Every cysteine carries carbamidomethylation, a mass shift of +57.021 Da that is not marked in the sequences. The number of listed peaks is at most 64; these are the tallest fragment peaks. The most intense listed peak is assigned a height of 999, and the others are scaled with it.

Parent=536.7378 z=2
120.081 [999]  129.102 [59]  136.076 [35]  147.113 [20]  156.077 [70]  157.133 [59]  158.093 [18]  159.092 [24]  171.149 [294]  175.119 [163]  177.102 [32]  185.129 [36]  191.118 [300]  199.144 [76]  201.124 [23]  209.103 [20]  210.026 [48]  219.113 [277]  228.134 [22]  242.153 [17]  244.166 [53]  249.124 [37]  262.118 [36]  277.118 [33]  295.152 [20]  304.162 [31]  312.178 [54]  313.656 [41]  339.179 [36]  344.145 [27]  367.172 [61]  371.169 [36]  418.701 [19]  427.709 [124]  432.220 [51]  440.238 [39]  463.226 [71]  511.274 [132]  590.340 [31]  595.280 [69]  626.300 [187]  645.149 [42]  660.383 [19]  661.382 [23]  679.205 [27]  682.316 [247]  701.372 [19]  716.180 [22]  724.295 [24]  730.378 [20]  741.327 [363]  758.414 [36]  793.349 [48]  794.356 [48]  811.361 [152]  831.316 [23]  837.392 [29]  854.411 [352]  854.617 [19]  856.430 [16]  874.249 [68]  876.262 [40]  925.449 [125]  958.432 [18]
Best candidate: GGFESYQER
Match probability: 99%
Formula: C46H65N13O17
Theoretical neutral mass: 1071.4621 Da
Matched intensity: 34%
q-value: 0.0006
Protein match: Catalase HPII (katE, P21179)
Neutral mass: 1071.461 Da
Order taken from the database: none
Peak identities: [(120.081, "imm F"), (136.076, "imm Y"), (158.093, "y1-NH3"), (175.119, "y1"), (262.118, "b3"), (304.162, "y2"), (432.220, "y3"), (595.280, "y4"), (682.316, "y5"), (793.349, "y6-H2O"), (794.356, "y6-H2O isotope"), (811.361, "y6"), (958.432, "y7")]

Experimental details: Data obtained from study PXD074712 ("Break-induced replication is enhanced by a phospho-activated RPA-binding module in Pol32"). Species in the dataset: Escherichia coli and Saccharomyces cerevisiae. The sample: material: recombinant Trx-Pol32 RBM (aa 248-264) fusion protein expressed in E. coli; treatment: in vitro kinase reaction with TAP-tagged Cdc7. Digest: trypsin. Instrument: Orbitrap Exploris 480, HCD.